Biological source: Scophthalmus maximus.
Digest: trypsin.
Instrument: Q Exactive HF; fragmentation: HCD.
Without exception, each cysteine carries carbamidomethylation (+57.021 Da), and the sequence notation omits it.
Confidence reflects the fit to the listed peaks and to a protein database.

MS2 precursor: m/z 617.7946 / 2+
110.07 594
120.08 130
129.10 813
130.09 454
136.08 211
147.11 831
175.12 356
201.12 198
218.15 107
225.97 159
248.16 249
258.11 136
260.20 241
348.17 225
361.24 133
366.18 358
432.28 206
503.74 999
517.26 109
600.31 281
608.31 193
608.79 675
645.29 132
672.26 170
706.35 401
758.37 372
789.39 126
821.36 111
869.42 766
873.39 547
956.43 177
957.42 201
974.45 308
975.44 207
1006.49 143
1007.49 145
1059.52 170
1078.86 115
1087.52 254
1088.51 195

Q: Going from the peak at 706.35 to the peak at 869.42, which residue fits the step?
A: Delta = 163.07; match: tyrosine (Y) (residue mass 163.06).

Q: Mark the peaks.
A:
ion	m/z
y1 +K	147.11
y2 +L	260.20
y7	706.35
y8 +Y	869.42
y9 +H	1006.49
y9²⁺	503.74
b3 +EVH	366.18
y1-H2O	129.10
y1-NH3	130.09
y10-H2O	1087.52
y10-NH3	1088.51
b3-H2O	348.17
a2	201.12
parent-H2O²⁺	608.79
immonium H	110.07
immonium Y	136.08
y9+i	1007.49

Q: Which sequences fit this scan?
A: EVHYSACGALK [90%]
Likely also present: REEETLDTIK [z=2] - y3 361.24, b5 645.29, b6 758.37, b8 974.45